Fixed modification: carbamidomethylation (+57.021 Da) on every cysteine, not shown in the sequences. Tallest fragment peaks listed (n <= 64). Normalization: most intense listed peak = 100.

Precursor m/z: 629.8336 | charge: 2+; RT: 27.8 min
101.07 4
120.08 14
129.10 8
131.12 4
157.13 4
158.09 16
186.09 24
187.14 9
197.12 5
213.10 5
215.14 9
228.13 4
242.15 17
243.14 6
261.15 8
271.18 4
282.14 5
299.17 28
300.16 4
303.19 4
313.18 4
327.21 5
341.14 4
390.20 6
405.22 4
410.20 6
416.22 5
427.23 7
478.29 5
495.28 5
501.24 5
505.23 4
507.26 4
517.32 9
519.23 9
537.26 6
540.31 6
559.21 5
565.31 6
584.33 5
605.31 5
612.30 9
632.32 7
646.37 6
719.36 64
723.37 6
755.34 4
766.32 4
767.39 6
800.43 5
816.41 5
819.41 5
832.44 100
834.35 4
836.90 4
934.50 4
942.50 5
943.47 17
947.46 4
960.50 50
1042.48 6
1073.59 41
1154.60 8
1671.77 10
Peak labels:
101.07 → imm Q
129.10 → y1-H2O
158.09 → a2
186.09 → b2
242.15 → LQ internal
261.15 → y3
271.18 → a3
282.14 → b3-NH3
299.17 → b3
390.20 → y4
410.20 → b4-NH3
427.23 → b4
501.24 → y5-H2O
519.23 → y5
540.31 → b5
632.32 → y6
719.36 → y7
832.44 → y8
942.50 → y9-H2O
943.47 → y9-NH3
960.50 → y9
1073.59 → y10
First choice: NALQISIEEGGK, probability 99%
Theoretical neutral mass: 1257.6565 Da
Intensity explained: 64%
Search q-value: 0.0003
From protein: 21.7 kDa class VI heat shock protein (E5676_scaffold68G00120, A0A5D3C0M7)
Organism: Cucumis melo
Precursor neutral mass: 1257.653 Da
Residues the ladder does not order: N1-A2, G10-K12

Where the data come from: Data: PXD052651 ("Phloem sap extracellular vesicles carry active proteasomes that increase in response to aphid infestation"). Derived from Cucumis melo var. momordica. The study characterises the proteome of extracellular vesicles isolated from melon phloem sap and asks how it changes in response to aphid infestation. Vesicle samples from aphid-infested and non-infested plants were analysed; each run holds two pooled samples, with two runs per condition. Sample conditions: material: phloem sap extracellular vesicles. Proteins were subjected to digestion with trypsin. Spectra from TripleTOF 5600.